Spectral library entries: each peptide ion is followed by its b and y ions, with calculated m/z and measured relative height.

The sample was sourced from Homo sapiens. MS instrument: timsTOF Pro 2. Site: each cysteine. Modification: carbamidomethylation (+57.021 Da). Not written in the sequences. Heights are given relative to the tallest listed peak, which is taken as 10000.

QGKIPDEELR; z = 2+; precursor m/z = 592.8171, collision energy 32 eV
'288.203': 1166 [y2]; '314.182': 898 [b3]; '417.246': 938 [y3]; '427.266': 1970 [b4]
'546.288': 496 [y4]; '661.315': 1099 [y5]; '758.368': 10000 [y6]; '768.389': 402 [b7]
'871.452': 1569 [y7]; '897.431': 643 [b8]; '999.547': 1300 [y8]; '1010.515': 349 [b9]
'1056.568': 791 [y9]

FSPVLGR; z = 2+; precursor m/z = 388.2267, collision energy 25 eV
'232.140': 1061 [y2]; '332.160': 1130 [b3]; '444.293': 1689 [y4]; '541.346': 571 [y5]
'544.313': 833 [b5]; '628.378': 10000 [y6]

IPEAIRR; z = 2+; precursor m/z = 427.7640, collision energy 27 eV
'331.220': 3359 [y2]; '340.187': 1716 [b3]; '411.224': 4104 [b4]; '444.304': 7388 [y3]
'515.341': 9702 [y4]; '524.308': 2837 [b5]; '644.384': 9106 [y5]; '680.409': 7461 [b6]
'741.437': 10000 [y6]

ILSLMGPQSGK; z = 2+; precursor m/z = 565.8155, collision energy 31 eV
'227.175': 2284 [b2]; '314.207': 4409 [b3]; '516.278': 2047 [y5]; '558.332': 5513 [b5]
'573.299': 4409 [y6]; '704.340': 6455 [y7]; '817.424': 3938 [y8]; '904.456': 10000 [y9]
'984.518': 2993 [b10]; '1017.540': 4724 [y10]

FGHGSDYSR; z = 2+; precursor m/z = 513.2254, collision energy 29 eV
'342.156': 2186 [b3]; '425.214': 1801 [y3]; '540.241': 2122 [y4]; '601.237': 1350 [b6]
'627.273': 322 [y5]; '684.295': 10000 [y6]; '764.300': 322 [b7]; '821.354': 2316 [y7]
'851.332': 2893 [b8]; '878.375': 1125 [y8]

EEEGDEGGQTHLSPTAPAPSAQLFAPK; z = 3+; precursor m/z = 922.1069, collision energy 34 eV
'244.166': 3545 [y2]; '388.135': 2181 [b3]; '479.771': 6455 [y9 2+]; '560.183': 1909 [b5]
'563.816': 10000 [y11 2+]; '575.355': 4546 [y5]; '685.279': 4272 [b13 2+]; '689.226': 7002 [b6]
'698.385': 2910 [y14 2+]; '746.247': 5000 [b7]; '784.329': 2181 [b15 2+]; '819.848': 4363 [b16 2+]
'903.892': 4819 [b18 2+]; '952.419': 6274 [b19 2+]; '958.536': 909 [y9]; '1029.573': 4092 [y10]
'1038.547': 5635 [y21 2+]; '1126.625': 3635 [y11]; '1189.093': 4636 [y24 2+]; '1197.663': 3545 [y12]
'1253.614': 2363 [y25 2+]; '1282.518': 2091 [b12]; '1369.550': 6816 [b13]; '1395.763': 2637 [y14]